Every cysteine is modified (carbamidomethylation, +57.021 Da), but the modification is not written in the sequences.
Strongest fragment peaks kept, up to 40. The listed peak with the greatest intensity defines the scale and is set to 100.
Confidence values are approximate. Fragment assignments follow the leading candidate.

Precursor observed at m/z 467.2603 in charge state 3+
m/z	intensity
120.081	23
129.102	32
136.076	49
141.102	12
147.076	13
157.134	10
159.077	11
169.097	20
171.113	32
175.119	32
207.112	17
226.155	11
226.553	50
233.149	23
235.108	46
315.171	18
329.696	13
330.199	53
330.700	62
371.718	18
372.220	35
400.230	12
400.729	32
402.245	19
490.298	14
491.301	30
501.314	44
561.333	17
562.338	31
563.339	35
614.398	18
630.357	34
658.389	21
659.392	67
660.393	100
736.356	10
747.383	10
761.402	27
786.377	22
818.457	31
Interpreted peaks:
159.077: b2
175.119: y1
372.220: y6++
402.245: y3
501.314: y4
614.398: y5
786.377: b7
Candidate: TGERNVEIVINR (confident)
Matched intensity: 16%
Bonds covered: 6 of 11
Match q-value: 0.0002
Order not fixed by the main ion series: T1-G2, E3-V6, I10-N11

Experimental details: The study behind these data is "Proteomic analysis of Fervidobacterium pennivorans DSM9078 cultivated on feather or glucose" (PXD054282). Material from Fervidobacterium pennivorans DSM 9078 was analysed. The digest was prepared with trypsin. The mass spectrometer was Orbitrap Exploris 480.